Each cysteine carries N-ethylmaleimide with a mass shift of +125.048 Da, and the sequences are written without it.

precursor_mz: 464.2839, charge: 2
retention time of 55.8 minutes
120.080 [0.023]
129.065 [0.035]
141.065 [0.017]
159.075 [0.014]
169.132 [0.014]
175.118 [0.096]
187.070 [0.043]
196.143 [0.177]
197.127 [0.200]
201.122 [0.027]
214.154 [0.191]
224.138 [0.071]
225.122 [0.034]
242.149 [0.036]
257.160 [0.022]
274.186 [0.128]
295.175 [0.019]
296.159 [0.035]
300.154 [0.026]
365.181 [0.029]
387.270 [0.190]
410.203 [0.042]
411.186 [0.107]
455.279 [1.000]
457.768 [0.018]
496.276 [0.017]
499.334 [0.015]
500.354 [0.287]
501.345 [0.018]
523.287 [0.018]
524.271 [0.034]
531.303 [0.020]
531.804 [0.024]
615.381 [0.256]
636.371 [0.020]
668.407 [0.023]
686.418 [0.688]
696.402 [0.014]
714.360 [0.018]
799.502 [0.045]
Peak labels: [(175.118, "y1"), (274.186, "y2"), (387.270, "y3"), (500.354, "y4"), (615.381, "y5"), (686.418, "y6"), (799.502, "y7"), (242.149, "b2"), (257.160, "y2-NH3"), (668.407, "y6-H2O"), (224.138, "b2-H2O"), (225.122, "b2-NH3"), (295.175, "b3-H2O"), (296.159, "b3-NH3"), (410.203, "b4-H2O"), (411.186, "b4-NH3"), (523.287, "b5-H2O"), (524.271, "b5-NH3"), (636.371, "b6-H2O"), (214.154, "a2"), (455.279, "prec-H2O^2+"), (159.075, "internal AD-CO"), (187.070, "internal AD"), (300.154, "internal IAD")]
Sequence: QIADLIVR
P(correct): 99%
Modified residues: none
Elemental formula: C41H74N12O12
Calculated mass: 926.5549 Da
Precursor mass error: -1.8 ppm
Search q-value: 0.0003
Neutral mass: 926.553 Da
Order not fixed by the main ion series: none

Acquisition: The study's record names Yarrowia lipolytica and Rhodotorula toruloides. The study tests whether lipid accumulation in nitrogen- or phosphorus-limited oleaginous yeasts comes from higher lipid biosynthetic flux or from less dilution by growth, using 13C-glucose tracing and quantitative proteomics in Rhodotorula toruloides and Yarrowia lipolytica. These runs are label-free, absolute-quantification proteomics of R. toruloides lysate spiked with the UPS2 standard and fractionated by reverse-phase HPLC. Recorded for this sample: strain: IFO0880; material: cells; method: label-free data-dependent acquisition, Orbitrap Fusion Lumos. Digested with trypsin. Ion dissociation was performed by HCD.